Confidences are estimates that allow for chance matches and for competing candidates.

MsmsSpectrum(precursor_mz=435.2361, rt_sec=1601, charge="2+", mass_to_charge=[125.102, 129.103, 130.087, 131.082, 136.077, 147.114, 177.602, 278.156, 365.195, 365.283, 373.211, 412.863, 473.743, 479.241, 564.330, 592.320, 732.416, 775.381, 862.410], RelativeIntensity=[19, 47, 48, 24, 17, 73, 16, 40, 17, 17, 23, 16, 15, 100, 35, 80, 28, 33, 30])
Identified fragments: 147.114 y1 | 278.156 y2 | 732.416 y7 | 365.195 b4 | 479.241 b5 | 592.320 b6 | 129.103 y1-H2O | 130.087 y1-NH3 | 564.330 a6
Possible peptides:
1. HGGLNLMK - firm
PTMs: none; Theoretical neutral mass: 868.4589 Da; Precursor error: -1.4 ppm; Protein match: Vacuolar protein sorting-associated protein 13 (LOC113507727, A0A7E5X254); Position in protein: 2012-2019; Species: Trichoplusia ni

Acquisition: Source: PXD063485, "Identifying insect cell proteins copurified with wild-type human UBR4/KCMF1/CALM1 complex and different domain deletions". Sample organism: Trichoplusia ni. Conditions of this sample: strain: High Five cells; material: purified recombinant human UBR4/KCMF1/CALM1 complex with copurified insect proteins; extract: HisTrap affinity and size-exclusion purification. The enzyme used for digestion was trypsin. Mass spectrometer: Orbitrap Exploris 480. Fragmentation method: HCD.